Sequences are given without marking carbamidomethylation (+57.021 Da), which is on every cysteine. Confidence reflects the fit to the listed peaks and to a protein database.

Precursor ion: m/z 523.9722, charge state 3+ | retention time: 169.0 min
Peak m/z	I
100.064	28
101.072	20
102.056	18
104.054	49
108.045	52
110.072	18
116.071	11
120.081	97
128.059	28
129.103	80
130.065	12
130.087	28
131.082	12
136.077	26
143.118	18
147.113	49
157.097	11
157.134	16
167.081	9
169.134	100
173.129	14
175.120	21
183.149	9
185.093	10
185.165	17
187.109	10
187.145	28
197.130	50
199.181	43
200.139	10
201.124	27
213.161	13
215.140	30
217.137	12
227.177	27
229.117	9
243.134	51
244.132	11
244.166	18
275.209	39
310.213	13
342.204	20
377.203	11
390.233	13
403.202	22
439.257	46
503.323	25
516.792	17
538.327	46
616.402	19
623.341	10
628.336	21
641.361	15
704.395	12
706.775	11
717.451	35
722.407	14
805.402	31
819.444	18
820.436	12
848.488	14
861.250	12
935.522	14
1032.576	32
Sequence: PVIEVPSMTILDKK
Confidence: secure
Mods: none | Monoisotopic mass: 1568.8848 Da | Intensity explained: 46% | Backbone bonds with an ion: 12 of 13 | From protein: Volume-regulated anion channel subunit LRRC8D (LRRC8D, Q7L1W4) | Protein positions: 266-279 | Observed mass: 1568.895 Da | Order taken from the database: P1-V2
Fragment matches:
102.056	imm(E)
104.054	imm(M)
129.103	y1-H2O
130.087	y1-NH3
147.113	y1
169.134	a2
187.109	y3-NH3²⁺
197.130	b2
275.209	y2
310.213	b3
342.204	int(VIE)
390.233	y3
439.257	b4
503.323	y4
516.792	y9²⁺
538.327	b5
616.402	y5
704.395	b7-H2O
717.451	y6
722.407	b7
848.488	y7
935.522	y8
1032.576	y9

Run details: The sample was prepared from Homo sapiens. Conditions of this sample: material: cell line; clinical group: cervical cancer; strain: ME180C13. Digested with trypsin. MS/MS fragmentation: HCD.